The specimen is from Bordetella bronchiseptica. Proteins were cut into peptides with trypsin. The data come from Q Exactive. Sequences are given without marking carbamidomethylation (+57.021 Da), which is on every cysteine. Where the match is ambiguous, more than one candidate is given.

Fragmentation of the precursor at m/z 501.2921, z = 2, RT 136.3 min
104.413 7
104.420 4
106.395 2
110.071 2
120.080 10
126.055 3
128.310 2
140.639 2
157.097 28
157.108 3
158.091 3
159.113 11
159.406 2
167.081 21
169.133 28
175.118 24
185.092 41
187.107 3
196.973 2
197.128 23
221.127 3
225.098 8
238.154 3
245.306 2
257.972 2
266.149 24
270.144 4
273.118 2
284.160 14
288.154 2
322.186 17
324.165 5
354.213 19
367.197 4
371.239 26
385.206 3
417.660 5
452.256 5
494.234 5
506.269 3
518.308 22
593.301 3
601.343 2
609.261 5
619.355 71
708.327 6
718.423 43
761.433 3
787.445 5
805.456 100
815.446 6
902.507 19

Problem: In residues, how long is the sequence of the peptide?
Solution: 9 residues.

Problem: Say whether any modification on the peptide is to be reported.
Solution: No modifications to list.

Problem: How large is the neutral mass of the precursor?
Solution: Computed: 1000.570 Da. Method: (m/z − 1.00728) × 2.

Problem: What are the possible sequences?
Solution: VPSVTFPVR (very high, 99%)

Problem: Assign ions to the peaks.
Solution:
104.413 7 ?
104.420 4 ?
106.395 2 ?
110.071 2 ?
120.080 10 imm(F)
126.055 3 ?
128.310 2 ?
140.639 2 ?
157.097 28 int(PS-CO)
157.108 3 y1-H2O
158.091 3 y1-NH3
159.113 11 int(SV-CO)
159.406 2 ?
167.081 21 int(PS-H2O)
169.133 28 a2
175.118 24 y1
185.092 41 int(PS)
187.107 3 int(SV)
196.973 2 ?
197.128 23 b2
221.127 3 ?
225.098 8 ?
238.154 3 ?
245.306 2 ?
257.972 2 ?
266.149 24 b3-H2O
270.144 4 int(SVT-H2O)
273.118 2 ?
284.160 14 b3
288.154 2 int(SVT)
322.186 17 ?
324.165 5 ?
354.213 19 y3-NH3
367.197 4 ?
371.239 26 y3
385.206 3 int(PSVT)
417.660 5 ?
452.256 5 ?
494.234 5 ?
506.269 3 ?
518.308 22 y4
593.301 3 ?
601.343 2 y5-H2O
609.261 5 ?
619.355 71 y5
708.327 6 ?
718.423 43 y6
761.433 3 ?
787.445 5 y7-H2O
805.456 100 y7
815.446 6 ?
902.507 19 y8

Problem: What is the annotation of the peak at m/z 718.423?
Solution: m/z 718.423 is y6: the last 6 residues (VTFPVR), charge 1+.

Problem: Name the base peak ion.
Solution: m/z 805.456 is y7: the last 7 residues (SVTFPVR), charge 1+.